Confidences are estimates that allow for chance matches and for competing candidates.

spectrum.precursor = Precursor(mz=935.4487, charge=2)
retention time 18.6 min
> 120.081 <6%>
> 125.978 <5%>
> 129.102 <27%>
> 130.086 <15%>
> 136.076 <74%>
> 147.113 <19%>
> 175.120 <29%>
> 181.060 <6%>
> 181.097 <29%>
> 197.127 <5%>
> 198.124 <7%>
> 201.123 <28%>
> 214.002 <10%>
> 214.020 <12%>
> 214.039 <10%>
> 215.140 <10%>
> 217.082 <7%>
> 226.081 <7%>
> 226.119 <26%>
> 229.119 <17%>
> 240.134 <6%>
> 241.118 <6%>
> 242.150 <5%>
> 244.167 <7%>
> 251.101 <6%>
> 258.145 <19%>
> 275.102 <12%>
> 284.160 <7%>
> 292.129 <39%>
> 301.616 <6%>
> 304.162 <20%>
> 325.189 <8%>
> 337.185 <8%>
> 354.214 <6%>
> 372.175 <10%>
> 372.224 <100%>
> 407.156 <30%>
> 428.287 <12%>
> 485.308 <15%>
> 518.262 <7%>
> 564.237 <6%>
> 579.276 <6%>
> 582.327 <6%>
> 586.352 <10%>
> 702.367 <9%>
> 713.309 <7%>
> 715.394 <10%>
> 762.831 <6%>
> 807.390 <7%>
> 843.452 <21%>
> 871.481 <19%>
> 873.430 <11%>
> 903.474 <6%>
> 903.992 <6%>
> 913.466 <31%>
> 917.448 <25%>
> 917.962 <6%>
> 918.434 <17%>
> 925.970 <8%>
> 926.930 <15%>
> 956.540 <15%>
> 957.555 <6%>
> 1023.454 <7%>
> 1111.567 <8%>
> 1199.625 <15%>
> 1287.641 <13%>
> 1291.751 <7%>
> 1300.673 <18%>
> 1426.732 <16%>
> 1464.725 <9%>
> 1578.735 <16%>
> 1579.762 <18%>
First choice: YQDYTNELQETLPQK, very strong, 99%
Modified residues: none
Elemental formula: C82H124N20O30
Precursor mass error: +1.9 ppm
Matched intensity: 49%
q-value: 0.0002
From protein: Serine/threonine-protein kinase TBK1 (Tbk1, Q9WUN2)
Protein positions: 647-661
Residues whose order the peaks leave open: Y1-Q2, N6-E7, P13-Q14
Annotation: 129.102 is y1-H2O, 130.086 is y1-NH3, 136.076 is immonium Y, 147.113 is y1, 197.127 is int(TL-H2O), 198.124 is int(PQ-CO), 215.140 is int(TL), 226.119 is int(PQ), 242.150 is int(LQ), 258.145 is y2-NH3, 275.102 is b2-NH3, 292.129 is b2, 354.214 is y3-H2O, 372.224 is y3, 407.156 is b3, 485.308 is y4, 586.352 is y5, 715.394 is y6, 843.452 is y7, 926.930 is precursor-NH3++, 956.540 is y8, 1199.625 is y10, 1300.673 is y11

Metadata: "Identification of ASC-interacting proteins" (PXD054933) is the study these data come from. The sample originates from Mus musculus. Experimental condition: material: bone marrow-derived macrophages; genotype: wild type; treatment: LPS plus ATP; dose: LPS 500 ng/mL, ATP 5 mM; extract: anti-ASC immunoprecipitation. Digested with trypsin. Acquisition: HCD on Q Exactive HF.